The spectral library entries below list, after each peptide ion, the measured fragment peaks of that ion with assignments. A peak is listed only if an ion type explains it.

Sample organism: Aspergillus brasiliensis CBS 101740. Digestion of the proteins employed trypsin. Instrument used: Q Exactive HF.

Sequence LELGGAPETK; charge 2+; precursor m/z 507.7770
(84.045; 7) <E-H2O immonium>
(84.081; 19) <K-NH3 immonium>
(86.097; 100) <L/I immonium>
(102.055; 19) <E immonium>
(129.102; 66) <y1-H2O>
(147.112; 12) <y1>
(215.139; 72) <a2>
(226.117; 10) <int GAP>
(243.133; 65) <b2>
(248.160; 18) <y2>
(328.149; 6) <int PET>
(474.256; 41) <y4>
(602.308; 11) <y6>
(659.334; 42) <y7>
(772.417; 34) <y8>
Confidence in the match: confident, 99%